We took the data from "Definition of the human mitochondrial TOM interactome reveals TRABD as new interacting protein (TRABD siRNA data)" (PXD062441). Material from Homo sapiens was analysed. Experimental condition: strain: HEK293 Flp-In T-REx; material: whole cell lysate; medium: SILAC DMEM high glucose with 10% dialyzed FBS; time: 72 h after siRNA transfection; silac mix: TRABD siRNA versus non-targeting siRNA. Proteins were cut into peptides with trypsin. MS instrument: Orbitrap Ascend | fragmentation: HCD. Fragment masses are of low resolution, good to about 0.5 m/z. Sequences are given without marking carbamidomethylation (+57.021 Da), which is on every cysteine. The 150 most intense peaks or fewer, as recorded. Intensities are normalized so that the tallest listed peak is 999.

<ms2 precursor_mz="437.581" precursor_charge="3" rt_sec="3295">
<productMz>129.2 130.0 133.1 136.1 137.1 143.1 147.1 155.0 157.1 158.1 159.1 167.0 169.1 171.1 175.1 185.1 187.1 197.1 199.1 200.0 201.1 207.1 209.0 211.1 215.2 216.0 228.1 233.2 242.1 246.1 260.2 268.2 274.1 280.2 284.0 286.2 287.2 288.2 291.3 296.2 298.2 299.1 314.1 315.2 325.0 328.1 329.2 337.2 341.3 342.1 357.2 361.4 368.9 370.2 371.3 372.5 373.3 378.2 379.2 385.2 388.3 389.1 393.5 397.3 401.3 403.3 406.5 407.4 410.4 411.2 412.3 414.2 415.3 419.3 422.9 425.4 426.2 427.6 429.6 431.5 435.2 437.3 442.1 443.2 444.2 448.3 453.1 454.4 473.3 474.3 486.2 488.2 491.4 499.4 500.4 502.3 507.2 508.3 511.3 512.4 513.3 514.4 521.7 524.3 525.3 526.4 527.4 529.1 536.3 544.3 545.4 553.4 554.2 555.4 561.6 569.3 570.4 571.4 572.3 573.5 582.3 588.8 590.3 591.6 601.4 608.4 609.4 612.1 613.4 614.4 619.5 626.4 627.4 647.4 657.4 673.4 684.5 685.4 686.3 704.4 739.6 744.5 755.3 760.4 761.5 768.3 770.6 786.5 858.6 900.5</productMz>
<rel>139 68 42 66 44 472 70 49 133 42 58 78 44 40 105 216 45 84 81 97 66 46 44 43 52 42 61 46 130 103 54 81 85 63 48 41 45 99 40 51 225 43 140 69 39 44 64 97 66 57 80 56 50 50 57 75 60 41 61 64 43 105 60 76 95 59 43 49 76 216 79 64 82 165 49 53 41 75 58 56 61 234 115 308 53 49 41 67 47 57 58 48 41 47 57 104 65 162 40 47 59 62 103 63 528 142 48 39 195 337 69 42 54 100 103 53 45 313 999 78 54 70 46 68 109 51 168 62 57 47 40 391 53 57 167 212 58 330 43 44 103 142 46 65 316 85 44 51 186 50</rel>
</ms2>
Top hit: R[Label:13C(6)15N(4)]FEELTNLIR[Label:13C(6)15N(4)] - 0.99
Cleavages seen: 8 of 9 | Precursor neutral mass: 1309.721 Da | Stretches of unproven order: R1-F2
Fragment annotation:
y1: 185.1
y2: 298.2
b2: 314.1
y3: 411.2
y3 13C: 412.3
a3: 415.3
b3: 443.2
b3 13C: 444.2
y4-NH3: 508.3
y4: 525.3
y4 13C: 526.4
a4: 544.3
b4: 572.3
y5: 626.4
y5 13C: 627.4
b5: 685.4
b5 13C: 686.3
y6: 739.6
b6: 786.5
b7: 900.5